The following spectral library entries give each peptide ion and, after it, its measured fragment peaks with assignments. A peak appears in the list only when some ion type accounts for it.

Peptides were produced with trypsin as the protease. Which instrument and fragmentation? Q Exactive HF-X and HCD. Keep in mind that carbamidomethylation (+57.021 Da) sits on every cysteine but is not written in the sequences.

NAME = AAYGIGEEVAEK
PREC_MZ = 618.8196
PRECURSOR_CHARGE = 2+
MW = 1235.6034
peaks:
- 115.088 | 14 a2
- 129.104 | 22 y1-H2O
- 130.088 | 6 y1-NH3
- 136.078 | 100 immonium Y
- 143.083 | 9 b2
- 147.115 | 19 y1
- 228.137 | 86 int GIG
- 258.148 | 6 y2-H2O
- 276.158 | 5 y2
- 292.133 | 8 int AYG
- 306.149 | 5 b3
- 316.118 | 5 int GEE
- 347.196 | 16 y3
- 363.170 | 19 b4
- 446.268 | 8 y4
- 575.310 | 7 y5
- 704.354 | 6 y6
- 761.377 | 65 y7
- 874.463 | 15 y8
- 931.485 | 39 y9
- 1094.544 | 10 y10
Estimated confidence: confident

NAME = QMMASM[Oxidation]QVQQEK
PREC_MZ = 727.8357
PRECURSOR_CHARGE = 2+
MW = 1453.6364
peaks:
- 101.073 | 20 a1
- 104.055 | 50 immonium M
- 129.104 | 100 y1-H2O
- 130.088 | 11 y1-NH3
- 147.115 | 39 y1
- 232.114 | 49 a2
- 242.099 | 27 b2-H2O
- 258.149 | 12 y2-H2O
- 260.110 | 49 b2
- 276.159 | 21 y2
- 373.143 | 20 b3-H2O
- 374.127 | 52 b3-NH3
- 386.212 | 14 y3-H2O
- 387.195 | 21 y3-NH3
- 391.152 | 20 b3
- 404.219 | 19 y3
- 434.178 | 11 int ASM[Oxidation]Q
- 444.178 | 11 b4-H2O
- 445.165 | 23 b4-NH3
- 497.244 | 12 y8(2+)
- 514.267 | 17 y4-H2O
- 515.253 | 25 y4-NH3
- 532.201 | 11 b5-NH3
- 532.280 | 45 y4
- 631.346 | 27 y5
- 718.830 | 98 parent-H2O(2+)
- 759.409 | 23 y6
- 842.447 | 11 y7-CH4SO
- 906.438 | 28 y7
- 929.476 | 15 y8-CH4SO
- 993.485 | 52 y8
- 1000.522 | 25 y9-CH4SO
- 1046.503 | 12 y9-H2O
- 1064.518 | 33 y9
- 1195.559 | 34 y10
Estimated confidence: confident